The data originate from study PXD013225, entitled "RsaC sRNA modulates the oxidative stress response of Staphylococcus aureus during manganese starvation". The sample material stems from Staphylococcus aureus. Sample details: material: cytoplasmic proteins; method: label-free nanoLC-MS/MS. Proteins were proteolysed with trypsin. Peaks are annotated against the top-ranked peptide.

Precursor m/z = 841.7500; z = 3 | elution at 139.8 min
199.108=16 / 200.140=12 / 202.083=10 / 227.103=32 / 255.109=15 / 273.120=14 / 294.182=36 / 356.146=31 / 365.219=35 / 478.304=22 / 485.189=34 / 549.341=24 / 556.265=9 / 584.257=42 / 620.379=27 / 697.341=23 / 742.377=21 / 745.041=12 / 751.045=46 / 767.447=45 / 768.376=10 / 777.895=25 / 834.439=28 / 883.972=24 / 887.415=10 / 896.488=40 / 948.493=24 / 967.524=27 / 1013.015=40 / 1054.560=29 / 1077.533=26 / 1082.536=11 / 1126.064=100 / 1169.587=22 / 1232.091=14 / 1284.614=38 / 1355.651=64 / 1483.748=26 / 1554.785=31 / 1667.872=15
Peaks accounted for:
mz,ion
294.182,y2
365.219,y3
478.304,y4
549.341,y5
620.379,y6
767.447,y7
896.488,y8
967.524,y9
1054.560,y10
1169.587,y11
1284.614,y12
1355.651,y13
1483.748,y14
742.377,y14(2+)
1554.785,y15
777.895,y15(2+)
1667.872,y16
834.439,y16(2+)
883.972,y17(2+)
948.493,y18(2+)
1013.015,y19(2+)
1077.533,y20(2+)
1126.064,y21(2+)
751.045,y21(3+)
273.120,b3
255.109,b3-H2O
199.108,int. PE-CO
200.140,int. AK
202.083,int. SN
227.103,int. PE
356.146,int. PEE
485.189,int. PEEE
584.257,int. PEEEV
697.341,int. PEEEVI
Top hit: ASNPEEEVIAKADDSAEFAALAFK [high, 99%]
Calculated mass: 2522.2177 Da
Explained intensity: 94%
Bond coverage: 20 of 23
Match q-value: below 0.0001
Measured neutral mass: 2522.228 Da